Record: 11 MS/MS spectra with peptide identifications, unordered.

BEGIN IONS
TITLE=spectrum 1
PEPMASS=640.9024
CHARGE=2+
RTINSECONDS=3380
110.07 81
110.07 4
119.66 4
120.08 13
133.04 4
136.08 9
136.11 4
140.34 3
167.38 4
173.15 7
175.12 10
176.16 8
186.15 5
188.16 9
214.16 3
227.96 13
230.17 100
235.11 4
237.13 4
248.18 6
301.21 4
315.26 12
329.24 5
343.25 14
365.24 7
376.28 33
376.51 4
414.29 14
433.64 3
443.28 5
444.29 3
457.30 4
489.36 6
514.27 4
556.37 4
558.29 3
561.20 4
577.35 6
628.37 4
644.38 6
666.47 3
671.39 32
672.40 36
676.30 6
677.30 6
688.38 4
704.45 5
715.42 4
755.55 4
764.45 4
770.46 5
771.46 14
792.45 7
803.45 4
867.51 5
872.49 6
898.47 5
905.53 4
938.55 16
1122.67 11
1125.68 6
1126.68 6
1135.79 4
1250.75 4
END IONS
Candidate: [+229.1629]-IAYSQIK[+229.1629]
Reliability: near certain, 98%
Runners-up: none found
Chemical formula: C54[13C]8H103N11[15N]2O15 | Monoisotopic mass: 1279.7906 Da | Matched intensity: 37% | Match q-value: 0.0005 | Source protein: EG:100G10.7 protein (Spg7, O76867) | Location: 691-697
Identified fragments: 230.17 tag ion; 376.28 y1; 938.55 y6; 414.29 b2; 343.25 b1; 315.26 a1; 136.08 immonium Y; 792.45 b5; 577.35 b3; 489.36 y2; 704.45 y4; 867.51 y5; 905.53 b6; 764.45 a5

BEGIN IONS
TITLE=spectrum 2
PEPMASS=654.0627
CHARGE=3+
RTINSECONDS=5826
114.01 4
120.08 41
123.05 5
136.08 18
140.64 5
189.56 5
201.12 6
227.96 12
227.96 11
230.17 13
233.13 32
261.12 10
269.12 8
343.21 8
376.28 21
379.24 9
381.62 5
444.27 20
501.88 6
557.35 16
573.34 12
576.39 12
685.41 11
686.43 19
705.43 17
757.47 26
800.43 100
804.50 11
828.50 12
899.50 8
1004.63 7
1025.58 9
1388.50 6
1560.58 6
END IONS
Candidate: [+229.1629]-ETLLAAQSIVESLK[+229.1629]
Reliability: near certain, 99%
Runners-up: none found
Chemical formula: C82[13C]8H156N18[15N]2O27 | Monoisotopic mass: 1959.1658 Da | Matched intensity: 32% | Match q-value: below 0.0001 | Source protein: LD24471p (LD24471, O77477) | Location: 254-267
Identified fragments: 757.47 b5; 376.28 y1; 686.43 b4; 705.43 y4; 230.17 tag ion; 573.34 b3; 828.50 b6; 576.39 y3; 685.41 y11-18^2; 804.50 y5; 1025.58 b8-18

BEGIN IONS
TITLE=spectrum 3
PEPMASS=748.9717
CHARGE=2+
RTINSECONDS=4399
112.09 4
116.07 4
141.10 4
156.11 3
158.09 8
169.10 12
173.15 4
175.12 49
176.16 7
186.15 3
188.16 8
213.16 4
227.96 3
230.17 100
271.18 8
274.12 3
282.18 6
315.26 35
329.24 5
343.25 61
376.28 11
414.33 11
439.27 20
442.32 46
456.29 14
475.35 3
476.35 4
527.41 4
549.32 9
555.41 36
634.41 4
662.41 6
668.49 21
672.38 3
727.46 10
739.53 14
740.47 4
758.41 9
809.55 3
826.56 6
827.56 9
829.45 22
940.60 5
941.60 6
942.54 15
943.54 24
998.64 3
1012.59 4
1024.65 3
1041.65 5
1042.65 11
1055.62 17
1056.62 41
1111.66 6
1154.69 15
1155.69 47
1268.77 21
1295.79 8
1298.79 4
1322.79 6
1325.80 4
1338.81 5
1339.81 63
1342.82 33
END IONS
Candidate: [+229.1629]-LVLIASNTPALR
Reliability: near certain, 99%
Runners-up: none found
Chemical formula: C65[13C]4H122N17[15N]O18 | Monoisotopic mass: 1495.9289 Da | Matched intensity: 58% | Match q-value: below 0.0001
Identified fragments: 230.17 tag ion; 343.25 b1; 175.12 y1; 442.32 b2; 555.41 b3; 315.26 a1; 829.45 y8; 668.49 b4; 439.27 y4-17; 1055.62 y10; 942.54 y9; 1154.69 y11; 456.29 y4; 739.53 b5; 169.10 int PA; 414.33 a2; 758.41 y7; 158.09 y1-17; 271.18 y2-17; 282.18 int PAL; 826.56 b6; 1041.65 b8; 940.60 b7; 527.41 a3; 141.10 int PA-28; 213.16 int VL; 112.09 immonium R-17

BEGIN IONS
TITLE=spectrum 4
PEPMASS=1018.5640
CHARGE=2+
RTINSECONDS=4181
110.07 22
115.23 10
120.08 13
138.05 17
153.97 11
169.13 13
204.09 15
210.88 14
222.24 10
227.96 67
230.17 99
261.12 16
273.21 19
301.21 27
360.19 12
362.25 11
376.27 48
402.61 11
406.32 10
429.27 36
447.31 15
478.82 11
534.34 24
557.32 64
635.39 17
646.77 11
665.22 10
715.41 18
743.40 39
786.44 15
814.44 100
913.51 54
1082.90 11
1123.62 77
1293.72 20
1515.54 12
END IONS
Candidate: [+229.1629]-AQQWAVPYVETSAK[+229.1629]
Reliability: near certain, 99%
Runners-up: none found
Chemical formula: C88[13C]8H148N20[15N]2O26 | Monoisotopic mass: 2035.1144 Da | Matched intensity: 72% | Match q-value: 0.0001 | Source protein: Ras-related protein Ral-a (Rala, P48555) | Location: 143-156
Identified fragments: 814.44 b5; 230.17 tag ion; 1123.62 y8; 557.32 b3; 913.51 b6; 376.27 y1; 743.40 b4; 429.27 b2; 301.21 b1; 534.34 y3; 1293.72 y10; 273.21 a1; 715.41 a4; 635.39 y4; 261.12 int PY; 447.31 y2; 786.44 a5; 360.19 int VPY

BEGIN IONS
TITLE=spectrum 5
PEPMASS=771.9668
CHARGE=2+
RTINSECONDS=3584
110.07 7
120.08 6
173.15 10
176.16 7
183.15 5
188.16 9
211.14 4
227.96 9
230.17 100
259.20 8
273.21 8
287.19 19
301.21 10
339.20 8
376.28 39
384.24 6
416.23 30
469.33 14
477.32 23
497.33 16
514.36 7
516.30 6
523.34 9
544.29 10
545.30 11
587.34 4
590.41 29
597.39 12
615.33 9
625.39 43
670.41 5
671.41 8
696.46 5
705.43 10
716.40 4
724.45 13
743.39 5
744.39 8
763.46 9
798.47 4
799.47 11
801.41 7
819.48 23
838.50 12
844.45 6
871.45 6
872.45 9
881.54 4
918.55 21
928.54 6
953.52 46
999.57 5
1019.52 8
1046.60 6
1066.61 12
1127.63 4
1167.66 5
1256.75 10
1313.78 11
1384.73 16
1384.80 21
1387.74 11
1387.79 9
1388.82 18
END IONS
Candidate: [+229.1629]-GPLQVNDITK[+229.1629]
Reliability: near certain, 99%
Runners-up: none found
Chemical formula: C63[13C]8H121N15[15N]2O20 | Monoisotopic mass: 1541.9183 Da | Matched intensity: 58% | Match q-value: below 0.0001 | Source protein: Bent, isoform F (bt, D1YSG0) | Location: 3599-3608
Identified fragments: 230.17 tag ion; 953.52 b7; 625.39 b4; 376.28 y1; 590.41 y3; 819.48 y5; 477.32 y2; 918.55 y6; 287.19 b1; 497.33 b3; 469.33 a3; 724.45 b5; 1066.61 b8; 838.50 b6; 597.39 a4; 705.43 y4; 1256.75 y9; 339.20 int PLQ; 259.20 a1; 1046.60 y7; 384.24 b2; 1167.66 b9; 696.46 a5; 183.15 int PL-28; 211.14 int PL

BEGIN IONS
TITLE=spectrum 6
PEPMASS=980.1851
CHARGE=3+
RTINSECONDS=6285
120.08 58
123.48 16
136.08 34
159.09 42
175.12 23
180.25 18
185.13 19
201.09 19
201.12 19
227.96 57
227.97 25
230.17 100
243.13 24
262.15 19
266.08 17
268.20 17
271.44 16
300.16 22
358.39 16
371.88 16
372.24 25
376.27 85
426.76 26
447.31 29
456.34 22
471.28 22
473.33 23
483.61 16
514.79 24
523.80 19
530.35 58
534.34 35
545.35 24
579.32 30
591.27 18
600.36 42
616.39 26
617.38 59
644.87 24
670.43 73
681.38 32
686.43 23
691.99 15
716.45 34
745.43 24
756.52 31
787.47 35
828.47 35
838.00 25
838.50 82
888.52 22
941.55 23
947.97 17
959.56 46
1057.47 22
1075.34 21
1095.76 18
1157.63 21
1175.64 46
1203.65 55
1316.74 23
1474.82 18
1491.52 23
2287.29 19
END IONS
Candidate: [+229.1629]-LETLTTASEIDALEAANWVM[+15.9949]SAK[+229.1629]
Reliability: very likely, 90%
Runners-up: none found
Chemical formula: C123[13C]8H214N28[15N]2O43S | Monoisotopic mass: 2937.5411 Da | Matched intensity: 34% | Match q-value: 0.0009 | Source protein: Signal recognition particle subunit SRP72 (Srp72, Q5BHY9) | Location: 503-525
Identified fragments: 230.17 tag ion; 376.27 y1; 617.38 y4-64; 1175.64 b9; 959.56 b7; 159.09 immonium W; 534.34 y3; 787.47 b5; 716.45 y5-64; 681.38 y4; 447.31 y2; 545.35 a3; 686.43 b4; 941.55 b7-18; 300.16 int IDA; 888.52 b6; 1157.63 b9-18

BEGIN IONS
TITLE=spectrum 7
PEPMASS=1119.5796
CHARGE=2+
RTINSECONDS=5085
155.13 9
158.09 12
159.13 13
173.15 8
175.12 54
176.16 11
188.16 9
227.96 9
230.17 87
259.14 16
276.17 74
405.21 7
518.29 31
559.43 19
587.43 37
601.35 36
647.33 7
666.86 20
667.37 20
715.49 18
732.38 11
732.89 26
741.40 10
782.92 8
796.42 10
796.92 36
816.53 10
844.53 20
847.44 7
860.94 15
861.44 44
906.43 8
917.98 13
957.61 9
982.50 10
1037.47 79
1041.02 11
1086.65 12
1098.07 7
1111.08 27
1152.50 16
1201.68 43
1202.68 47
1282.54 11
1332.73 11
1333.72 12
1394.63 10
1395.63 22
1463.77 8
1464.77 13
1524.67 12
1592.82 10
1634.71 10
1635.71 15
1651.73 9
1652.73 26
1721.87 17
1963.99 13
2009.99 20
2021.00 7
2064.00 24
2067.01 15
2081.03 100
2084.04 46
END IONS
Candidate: [+229.1629]-K[+229.1629]QELEDMMQELETR
Reliability: near certain, 99%
Runners-up: none found
Chemical formula: C88[13C]8H162N22[15N]2O32S2 | Monoisotopic mass: 2237.1437 Da | Matched intensity: 57% | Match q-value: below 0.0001
Identified fragments: 230.17 tag ion; 1037.47 y8; 276.17 y2; 175.12 y1; 1202.68 b6 13C; 1201.68 b6; 587.43 b1; 518.29 y4; 1111.08 prec-17^2; 667.37 b7^2 13C; 666.86 b7^2; 844.53 b3; 559.43 a1; 715.49 b2; 1152.50 y9; 259.14 y2-17; 860.94 b10^2; 1635.71 y13-17 13C; 1464.77 b8 13C; 1086.65 b5; 1333.72 b7 13C; 158.09 y1-17; 732.38 b8^2; 1332.73 b7; 1394.63 y11; 1634.71 y13-17; 796.42 b9^2; 816.53 a3; 1651.73 y13; 957.61 b4; 906.43 y7; 1463.77 b8; 647.33 y5; 405.21 y3

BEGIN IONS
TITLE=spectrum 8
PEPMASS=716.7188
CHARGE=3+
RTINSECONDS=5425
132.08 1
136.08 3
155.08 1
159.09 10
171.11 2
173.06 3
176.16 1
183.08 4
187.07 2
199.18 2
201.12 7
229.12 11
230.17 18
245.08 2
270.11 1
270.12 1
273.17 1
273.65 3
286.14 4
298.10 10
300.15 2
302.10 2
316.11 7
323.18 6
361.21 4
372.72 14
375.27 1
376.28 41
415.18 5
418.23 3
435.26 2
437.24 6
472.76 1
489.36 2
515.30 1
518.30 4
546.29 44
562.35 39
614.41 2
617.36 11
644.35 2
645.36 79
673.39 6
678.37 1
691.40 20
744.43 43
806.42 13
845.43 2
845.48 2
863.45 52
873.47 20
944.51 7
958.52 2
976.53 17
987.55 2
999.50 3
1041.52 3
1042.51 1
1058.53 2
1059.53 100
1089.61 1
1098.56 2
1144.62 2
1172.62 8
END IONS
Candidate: [+229.1629]-MGQVVEADILGDEWK[+229.1629]
Reliability: near certain, 99%
Runners-up: none found
Chemical formula: C90[13C]8H156N20[15N]2O29S | Monoisotopic mass: 2147.1338 Da | Matched intensity: 90% | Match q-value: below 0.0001
Identified fragments: 1059.53 b8; 645.36 b4; 863.45 y5; 546.29 b3; 744.43 b5; 376.28 y1; 562.35 y2; 691.40 y3; 873.47 b6; 230.17 tag ion; 976.53 y6; 806.42 y4; 617.36 a4; 229.12 int VE; 159.09 immonium W; 298.10 int EAD-18; 1172.62 b9; 201.12 int VE-28; 316.11 int EAD; 944.51 b7; 673.39 y3-18; 415.18 int VEAD; 361.21 b1; 518.30 a3; 286.14 int LGD; 418.23 b2; 1041.52 b8-18; 173.06 int GD; 845.43 y5-18; 245.08 int DE; 302.10 int GDE; 300.15 int VEA; 187.07 int AD; 958.52 y6-18; 1144.62 a9; 171.11 int LG; 845.48 a6; 1089.61 y7; 273.17 y2-17^2; 1042.51 b8-17

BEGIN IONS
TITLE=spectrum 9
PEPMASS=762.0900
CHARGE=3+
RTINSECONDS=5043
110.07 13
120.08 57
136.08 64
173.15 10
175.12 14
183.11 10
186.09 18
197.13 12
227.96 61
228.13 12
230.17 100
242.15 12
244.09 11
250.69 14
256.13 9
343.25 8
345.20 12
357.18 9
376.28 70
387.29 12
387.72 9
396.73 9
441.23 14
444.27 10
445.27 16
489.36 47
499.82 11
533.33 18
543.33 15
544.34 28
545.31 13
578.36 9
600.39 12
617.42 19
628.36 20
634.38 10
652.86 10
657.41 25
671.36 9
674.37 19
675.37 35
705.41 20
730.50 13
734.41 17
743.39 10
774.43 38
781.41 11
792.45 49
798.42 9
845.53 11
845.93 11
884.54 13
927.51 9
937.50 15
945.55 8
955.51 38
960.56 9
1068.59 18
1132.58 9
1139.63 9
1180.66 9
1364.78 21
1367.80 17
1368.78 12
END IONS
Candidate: [+229.1629]-FGVTASYLANADDLQIK[+229.1629]
Reliability: near certain, 99%
Runners-up: none found
Chemical formula: C98[13C]8H168N22[15N]2O31 | Monoisotopic mass: 2283.2516 Da | Matched intensity: 53% | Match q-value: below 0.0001 | Source protein: Glutamate synthase [NADH] (Glts, M9NFH8) | Location: 1016-1032
Identified fragments: 230.17 tag ion; 376.28 y1; 136.08 immonium Y; 120.08 immonium F; 792.45 b6; 489.36 y2; 955.51 b7; 774.43 b6-18; 705.41 b5; 617.42 y3; 186.09 int AN; 1068.59 b8; 533.33 b3; 937.50 b7-18; 730.50 y4; 242.15 int LQ; 600.39 y3-17; 845.53 y5; 634.38 b4; 1139.63 b9; 357.18 int DLQ; 927.51 a7; 960.56 y6

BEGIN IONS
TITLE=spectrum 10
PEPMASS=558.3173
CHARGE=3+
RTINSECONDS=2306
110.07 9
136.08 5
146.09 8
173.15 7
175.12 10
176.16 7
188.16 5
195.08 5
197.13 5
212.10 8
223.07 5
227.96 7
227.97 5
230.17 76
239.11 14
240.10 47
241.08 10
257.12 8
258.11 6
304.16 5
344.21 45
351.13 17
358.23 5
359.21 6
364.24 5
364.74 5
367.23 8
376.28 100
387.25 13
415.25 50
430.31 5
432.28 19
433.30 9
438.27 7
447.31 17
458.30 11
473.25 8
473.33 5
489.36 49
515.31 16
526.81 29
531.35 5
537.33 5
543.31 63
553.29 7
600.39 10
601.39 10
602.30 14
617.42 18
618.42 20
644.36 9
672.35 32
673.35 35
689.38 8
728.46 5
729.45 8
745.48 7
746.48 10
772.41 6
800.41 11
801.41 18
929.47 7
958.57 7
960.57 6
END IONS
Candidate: [+229.1629]-NAQEQQQQLK[+229.1629]
Reliability: near certain, 99%
Runners-up: none found
Chemical formula: C65[13C]8H123N19[15N]2O23 | Monoisotopic mass: 1671.9310 Da | Matched intensity: 57% | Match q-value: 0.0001
Identified fragments: 376.28 y1; 230.17 tag ion; 543.31 b3; 415.25 b2; 489.36 y2; 240.10 int QE-18; 344.21 b1; 672.35 b4; 617.42 y3; 515.31 a3; 387.25 a2; 800.41 b5; 600.39 y3-17; 644.36 a4; 257.12 int QQ; 745.48 y4; 258.11 int QE; 772.41 a5; 728.46 y4-17

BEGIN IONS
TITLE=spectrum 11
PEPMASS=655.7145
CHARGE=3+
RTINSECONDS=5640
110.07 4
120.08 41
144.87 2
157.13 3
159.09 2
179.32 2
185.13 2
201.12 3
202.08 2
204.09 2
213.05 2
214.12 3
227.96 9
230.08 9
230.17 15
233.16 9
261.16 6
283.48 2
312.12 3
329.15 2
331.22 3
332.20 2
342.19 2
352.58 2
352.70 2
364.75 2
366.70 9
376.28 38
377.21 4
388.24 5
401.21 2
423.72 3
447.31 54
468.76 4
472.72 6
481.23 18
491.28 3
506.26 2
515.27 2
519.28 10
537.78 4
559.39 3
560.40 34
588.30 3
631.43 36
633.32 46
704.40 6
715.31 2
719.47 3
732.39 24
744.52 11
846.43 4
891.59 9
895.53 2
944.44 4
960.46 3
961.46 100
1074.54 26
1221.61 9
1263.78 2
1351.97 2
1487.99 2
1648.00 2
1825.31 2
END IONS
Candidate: [+229.1629]-TGMNVNDIFLAIAK[+229.1629]
Reliability: near certain, 99%
Runners-up: none found
Chemical formula: C83[13C]8H151N19[15N]2O24S | Monoisotopic mass: 1964.1171 Da | Matched intensity: 82% | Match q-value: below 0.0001 | Source protein: Ras-related protein Rab5 (Rab5, Q9V3I2) | Location: 175-188
Identified fragments: 961.46 b7; 447.31 y2; 633.32 b4; 120.08 immonium F; 376.28 y1; 631.43 y4; 560.40 y3; 1074.54 b8; 732.39 b5; 230.17 tag ion; 744.52 y5; 519.28 b3; 233.16 int IF-28; 230.08 int ND; 1221.61 b9; 891.59 y6; 704.40 a5; 261.16 int IF; 388.24 b2; 846.43 b6; 944.44 b7-17; 157.13 int LA-28; 491.28 a3; 214.12 int NV; 331.22 b1; 332.20 int FLA; 329.15 int VND; 185.13 int LA; 202.08 int ND-28

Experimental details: This one is from Drosophila melanogaster. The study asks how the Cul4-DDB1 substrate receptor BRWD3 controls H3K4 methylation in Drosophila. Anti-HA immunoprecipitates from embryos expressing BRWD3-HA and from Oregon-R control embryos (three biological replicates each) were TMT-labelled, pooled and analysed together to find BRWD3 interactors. Sample conditions: material: embryos; time: 18-24 h after egg laying; extract: anti-HA immunoprecipitation; mixed conditions: BRWD3-HA IP and Oregon-R control IP, 3 replicates each. The digest was prepared with trypsin. Run on Orbitrap Fusion, fragmented with HCD.